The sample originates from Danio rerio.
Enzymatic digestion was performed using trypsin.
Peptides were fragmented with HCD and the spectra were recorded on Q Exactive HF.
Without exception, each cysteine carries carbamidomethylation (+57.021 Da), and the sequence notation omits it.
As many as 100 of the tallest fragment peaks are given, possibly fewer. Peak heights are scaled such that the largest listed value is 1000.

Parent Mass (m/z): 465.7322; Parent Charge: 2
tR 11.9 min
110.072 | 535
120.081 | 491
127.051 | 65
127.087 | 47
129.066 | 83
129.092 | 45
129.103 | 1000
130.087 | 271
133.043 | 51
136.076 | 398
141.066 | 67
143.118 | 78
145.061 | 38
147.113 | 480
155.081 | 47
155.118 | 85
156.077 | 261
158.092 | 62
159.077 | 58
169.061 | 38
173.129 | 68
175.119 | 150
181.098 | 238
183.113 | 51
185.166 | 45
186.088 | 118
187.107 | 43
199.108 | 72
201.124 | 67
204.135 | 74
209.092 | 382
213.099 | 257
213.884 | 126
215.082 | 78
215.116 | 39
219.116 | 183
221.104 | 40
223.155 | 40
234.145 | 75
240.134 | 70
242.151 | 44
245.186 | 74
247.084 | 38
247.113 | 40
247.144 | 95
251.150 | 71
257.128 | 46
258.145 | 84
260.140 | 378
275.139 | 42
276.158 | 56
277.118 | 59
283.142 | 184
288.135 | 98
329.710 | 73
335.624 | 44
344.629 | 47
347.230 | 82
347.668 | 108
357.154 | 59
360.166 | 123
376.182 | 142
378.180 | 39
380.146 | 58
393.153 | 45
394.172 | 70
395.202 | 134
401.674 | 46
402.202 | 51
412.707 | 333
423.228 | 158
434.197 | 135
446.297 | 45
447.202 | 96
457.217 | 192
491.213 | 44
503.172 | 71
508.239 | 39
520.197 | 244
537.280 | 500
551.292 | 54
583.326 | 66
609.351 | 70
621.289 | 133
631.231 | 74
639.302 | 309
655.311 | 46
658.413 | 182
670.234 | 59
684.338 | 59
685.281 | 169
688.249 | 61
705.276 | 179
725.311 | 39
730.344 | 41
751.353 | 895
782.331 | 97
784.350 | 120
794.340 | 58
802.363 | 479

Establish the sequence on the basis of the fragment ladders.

The neutral mass is 929.450 Da for the 2+ precursor at m/z 465.7322.

Here is the y series, read from the C-terminus and starting from water plus a proton (19.018):
y1 147.113: +128.095 = K
y2 276.158: +129.045 = E
y3 423.228: +147.070 = F
y5 639.302: +216.074 = a gap that could be D + T, or E + S
y6 802.363: +163.061 = Y
Going from the last y ion to the whole peptide (MH+): 128.09 = K

Reading the b ions from the N-terminus, with a proton (1.007) as the start:
b? 508.239: +507.232 = unidentified residues
b? 655.311: +147.072 = F
b? 784.350: +129.039 = E
End of the b ladder to MH+ - H2O: 128.10 = K

From these steps alone: KY[216.074 Da]FEK.

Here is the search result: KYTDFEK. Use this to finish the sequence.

216.074 = TD (calculated 216.075)
Peptide mass: 929.449 Da (calculated).

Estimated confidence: good, 95%
Ion assignments: 120.081 -> Imm-F | 129.103 -> y1-H2O | 130.087 -> y1-NH3 | 136.076 -> Imm-Y | 147.113 -> y1 | 258.145 -> y2-H2O | 275.139 -> b2-NH3 | 276.158 -> y2 | 376.182 -> b3-NH3 | 380.146 -> int. YTD | 423.228 -> y3 | 457.217 -> p-NH3++ | 491.213 -> b4-NH3 | 508.239 -> b4 | 621.289 -> y5-H2O | 639.302 -> y5 | 655.311 -> b5 | 784.350 -> b6 | 802.363 -> y6